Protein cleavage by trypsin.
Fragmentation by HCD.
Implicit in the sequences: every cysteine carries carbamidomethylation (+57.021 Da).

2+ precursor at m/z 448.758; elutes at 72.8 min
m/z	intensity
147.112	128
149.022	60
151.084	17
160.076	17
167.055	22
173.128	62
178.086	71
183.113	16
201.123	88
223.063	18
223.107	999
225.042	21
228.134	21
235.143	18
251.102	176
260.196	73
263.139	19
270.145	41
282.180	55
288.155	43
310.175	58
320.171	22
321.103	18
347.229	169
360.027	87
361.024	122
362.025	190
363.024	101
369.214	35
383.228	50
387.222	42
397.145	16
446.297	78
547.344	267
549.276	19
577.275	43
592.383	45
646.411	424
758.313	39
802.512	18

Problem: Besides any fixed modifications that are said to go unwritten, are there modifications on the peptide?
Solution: Modifications to report: none.

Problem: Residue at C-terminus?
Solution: Lysine, written K.

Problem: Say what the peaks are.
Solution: [(147.112, "y1 +K"), (260.196, "y2 +L"), (347.229, "y3 +S"), (446.297, "y4 +V"), (547.344, "y5 +T"), (646.411, "y6 +V"), (251.102, "b2 +SY"), (223.107, "a2"), (173.128, "VT-CO internal"), (183.113, "VT-H2O internal"), (201.123, "VT internal"), (235.143, "YV-CO internal"), (263.139, "YV internal"), (270.145, "TVS-H2O internal"), (288.155, "TVS internal"), (387.222, "VTVS internal")]

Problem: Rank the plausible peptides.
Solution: SYVTVSLK
Match confidence: high

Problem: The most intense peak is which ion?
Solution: For m/z 223.107, the assignment is a2: the first 2 residues (SY), charge 1+, minus CO.

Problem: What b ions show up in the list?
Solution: b2.

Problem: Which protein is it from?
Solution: Hemagglutinin (B9G79_17280, A0A1Z3NCJ6, Bdellovibrio bacteriovorus), residues 654 to 661.

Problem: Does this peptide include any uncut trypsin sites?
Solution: None present.